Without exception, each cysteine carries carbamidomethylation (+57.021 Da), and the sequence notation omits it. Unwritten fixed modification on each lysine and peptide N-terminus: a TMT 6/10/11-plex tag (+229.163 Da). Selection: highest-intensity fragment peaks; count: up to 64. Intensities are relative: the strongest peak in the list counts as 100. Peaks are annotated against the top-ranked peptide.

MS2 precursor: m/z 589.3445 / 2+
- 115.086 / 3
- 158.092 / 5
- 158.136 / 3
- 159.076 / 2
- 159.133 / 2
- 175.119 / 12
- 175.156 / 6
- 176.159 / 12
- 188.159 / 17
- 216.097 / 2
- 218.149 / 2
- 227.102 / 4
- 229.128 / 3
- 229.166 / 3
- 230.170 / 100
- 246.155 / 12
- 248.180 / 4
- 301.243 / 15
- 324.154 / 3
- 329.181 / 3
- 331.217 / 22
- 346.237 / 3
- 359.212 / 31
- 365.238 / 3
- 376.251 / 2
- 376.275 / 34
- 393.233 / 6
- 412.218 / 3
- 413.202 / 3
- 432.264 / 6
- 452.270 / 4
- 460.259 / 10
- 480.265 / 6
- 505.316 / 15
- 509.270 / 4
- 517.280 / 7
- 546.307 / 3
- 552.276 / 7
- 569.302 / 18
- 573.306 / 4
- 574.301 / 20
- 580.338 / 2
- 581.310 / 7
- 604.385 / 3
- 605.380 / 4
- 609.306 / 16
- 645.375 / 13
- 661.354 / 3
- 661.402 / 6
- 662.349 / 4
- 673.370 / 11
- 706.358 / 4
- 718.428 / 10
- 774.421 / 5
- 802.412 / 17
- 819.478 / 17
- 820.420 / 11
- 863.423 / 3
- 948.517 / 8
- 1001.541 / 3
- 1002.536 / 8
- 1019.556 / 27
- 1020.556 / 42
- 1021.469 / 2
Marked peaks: tag ion = 230.170 | y1 = 376.275 | b1 = 359.212 | a1 = 331.217 | b4 = 574.301 | y6 = 819.478 | b6 = 802.412 | y2 = 505.316 | a5 = 645.375 | b5 = 673.370 | y5 = 718.428 | b2 = 460.259 | b3 = 517.280 | y4 = 661.402 | a2 = 432.264 | a6 = 774.421 | a4 = 546.307 | y3 = 604.385 | internal TGG = 216.097 | p-H2O^2 = 580.338
Rank 1: ETGGVEK (prob. 0.99)
PTMs: only the fixed ones; Chemical formula: C45[13C]8H90N10[15N]2O17; Monoisotopic mass: 1176.6756 Da; Mass error: -1.0 ppm; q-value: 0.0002; Protein match: Double-strand-break repair protein rad21 homolog (RAD21, O60216)

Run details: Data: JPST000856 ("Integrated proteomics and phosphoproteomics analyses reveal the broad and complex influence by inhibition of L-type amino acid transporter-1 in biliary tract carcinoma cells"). The sample was obtained from Homo sapiens. The proteins were cleaved with trypsin. Run on Q Exactive.